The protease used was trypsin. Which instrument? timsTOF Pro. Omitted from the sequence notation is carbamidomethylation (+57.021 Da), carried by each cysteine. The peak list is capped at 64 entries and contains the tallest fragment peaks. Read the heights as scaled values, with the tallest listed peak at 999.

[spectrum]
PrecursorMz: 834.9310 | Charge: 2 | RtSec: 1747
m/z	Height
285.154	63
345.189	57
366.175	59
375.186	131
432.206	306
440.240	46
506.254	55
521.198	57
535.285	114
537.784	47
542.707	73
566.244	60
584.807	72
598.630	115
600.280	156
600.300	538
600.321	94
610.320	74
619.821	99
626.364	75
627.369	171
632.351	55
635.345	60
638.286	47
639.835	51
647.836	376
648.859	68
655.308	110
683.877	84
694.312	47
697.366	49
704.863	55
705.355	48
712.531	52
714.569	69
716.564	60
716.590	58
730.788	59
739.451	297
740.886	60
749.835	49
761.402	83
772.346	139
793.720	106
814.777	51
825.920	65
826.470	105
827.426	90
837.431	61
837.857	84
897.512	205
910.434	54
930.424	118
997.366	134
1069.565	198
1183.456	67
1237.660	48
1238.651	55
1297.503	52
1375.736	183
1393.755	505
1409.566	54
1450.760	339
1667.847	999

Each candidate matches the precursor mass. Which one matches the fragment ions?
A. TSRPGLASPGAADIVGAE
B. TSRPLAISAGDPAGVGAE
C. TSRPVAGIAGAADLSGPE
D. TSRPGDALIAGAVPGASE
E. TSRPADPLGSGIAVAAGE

Choice B (TSRPLAISAGDPAGVGAE). b and y ion matches: 8 for A, 19 for B, 3 for C, 3 for D and 5 for E.

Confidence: 0.99
Peak annotations: 375.186 y4+; 432.206 y5+ +G; 600.300 y7+ +PA; 772.346 y9+ +GD; 930.424 y11+ +SA; 740.886 y16++; 345.189 b3+ +TSR; 626.364 b6+ +PLA; 739.451 b7+ +I; 826.470 b8+ +S; 897.512 b9+ +A; 1069.565 b11+ +GD; 535.285 b11++; 1237.660 b13+ +PA; 647.836 b14++ +G; 1393.755 b15+ +V; 697.366 b15++; 1450.760 b16+ +G; 761.402 b17++ +A; 610.320 b13-H2O++; 1375.736 b15-H2O+; 825.920 prec-H2O++; 285.154 int(AGVG)